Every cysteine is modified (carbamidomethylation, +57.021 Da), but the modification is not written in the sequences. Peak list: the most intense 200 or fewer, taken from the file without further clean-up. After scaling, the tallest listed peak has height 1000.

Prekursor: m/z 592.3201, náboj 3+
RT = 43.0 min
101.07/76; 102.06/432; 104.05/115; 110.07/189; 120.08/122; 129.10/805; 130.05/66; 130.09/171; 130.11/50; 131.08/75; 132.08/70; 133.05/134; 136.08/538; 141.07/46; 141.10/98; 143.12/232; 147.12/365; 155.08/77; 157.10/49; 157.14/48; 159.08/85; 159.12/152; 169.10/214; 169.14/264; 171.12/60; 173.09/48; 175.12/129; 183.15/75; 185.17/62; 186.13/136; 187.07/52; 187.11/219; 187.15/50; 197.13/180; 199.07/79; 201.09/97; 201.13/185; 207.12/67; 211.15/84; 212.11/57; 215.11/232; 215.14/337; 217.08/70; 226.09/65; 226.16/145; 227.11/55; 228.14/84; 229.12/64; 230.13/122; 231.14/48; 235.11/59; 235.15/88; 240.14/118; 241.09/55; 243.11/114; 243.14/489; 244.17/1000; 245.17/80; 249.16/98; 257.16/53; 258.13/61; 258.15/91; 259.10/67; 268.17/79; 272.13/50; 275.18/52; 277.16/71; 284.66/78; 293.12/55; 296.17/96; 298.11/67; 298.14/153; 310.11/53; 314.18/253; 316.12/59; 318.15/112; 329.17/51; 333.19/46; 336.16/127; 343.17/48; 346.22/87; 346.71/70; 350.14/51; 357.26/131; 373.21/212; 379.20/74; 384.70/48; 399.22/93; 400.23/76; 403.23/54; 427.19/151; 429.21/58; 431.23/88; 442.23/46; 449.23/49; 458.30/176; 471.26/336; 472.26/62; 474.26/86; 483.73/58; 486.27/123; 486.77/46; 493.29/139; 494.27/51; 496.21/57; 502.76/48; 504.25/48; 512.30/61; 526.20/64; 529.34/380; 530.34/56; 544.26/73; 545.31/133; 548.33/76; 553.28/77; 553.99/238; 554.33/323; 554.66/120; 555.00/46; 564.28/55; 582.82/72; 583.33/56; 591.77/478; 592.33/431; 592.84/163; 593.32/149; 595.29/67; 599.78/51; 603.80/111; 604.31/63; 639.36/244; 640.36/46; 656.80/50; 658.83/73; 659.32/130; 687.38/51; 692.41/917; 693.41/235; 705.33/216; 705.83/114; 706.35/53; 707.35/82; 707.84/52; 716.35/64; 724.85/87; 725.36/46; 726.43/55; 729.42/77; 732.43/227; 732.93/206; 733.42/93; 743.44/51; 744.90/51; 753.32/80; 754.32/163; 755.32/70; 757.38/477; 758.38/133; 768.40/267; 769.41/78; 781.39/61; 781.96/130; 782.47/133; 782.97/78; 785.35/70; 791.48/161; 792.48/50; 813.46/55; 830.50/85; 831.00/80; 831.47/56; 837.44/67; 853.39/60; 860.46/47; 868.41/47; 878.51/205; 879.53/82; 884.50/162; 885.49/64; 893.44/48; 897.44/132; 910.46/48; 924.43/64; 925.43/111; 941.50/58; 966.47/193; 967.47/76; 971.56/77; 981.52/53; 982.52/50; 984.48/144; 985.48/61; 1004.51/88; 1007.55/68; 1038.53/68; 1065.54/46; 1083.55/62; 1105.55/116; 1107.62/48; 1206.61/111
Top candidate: GKVDAPAEESVYATLPK [firm]
Elemental formula: C79H127N19O27
Theoretical neutral mass: 1773.9149 Da
Mass error: +13.3 ppm
Cleavages seen: 13 of 16
Protein: DUF2479 domain-containing protein (CNY62_01455, A0A1D2L706)
Residues: 725-741
Protein's organism: Brochothrix thermosphacta
Observed mass: 1773.938 Da
Order not shown by the fragments: G1-K2, V3-D4, A7-E8
Peak labels:
147.12  y1
244.17  y2
357.26  y3
458.30  y4
529.34  y5
692.41  y6
346.71  y6++
791.48  y7
878.51  y8
1007.55  y9
186.13  b2
400.23  b4
471.26  b5
284.66  b6++
768.40  b8
384.70  b8++
897.44  b9
984.48  b10
1083.55  b11
659.32  b13++
129.10  y1-H2O
130.09  y1-NH3
226.16  y2-H2O
169.10  b2-NH3
268.17  b3-NH3
966.47  b10-H2O
483.73  b10-H2O++
1065.54  b11-H2O
240.14  int. APA
298.14  int. PAE
318.15  int. YAT-H2O
336.16  int. YAT
427.19  int. PAEE
102.06  immonium E
136.08  immonium Y
130.11  y1-H2O M+1
245.17  y2 M+1
472.26  b5 M+1
530.34  y5 M+1
693.41  y6 M+1
769.41  b8 M+1
792.48  y7 M+1
967.47  b10-H2O M+1
985.48  b10 M+1

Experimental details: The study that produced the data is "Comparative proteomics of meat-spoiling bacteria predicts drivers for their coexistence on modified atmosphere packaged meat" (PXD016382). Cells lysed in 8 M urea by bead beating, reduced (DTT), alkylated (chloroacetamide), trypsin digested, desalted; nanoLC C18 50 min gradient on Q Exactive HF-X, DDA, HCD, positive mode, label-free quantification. Sample details: material: bacterial cells; medium: meat simulation medium; time: exponential growth phase. Proteins were subjected to digestion with trypsin. Spectra were recorded on Q Exactive HF-X using HCD fragmentation.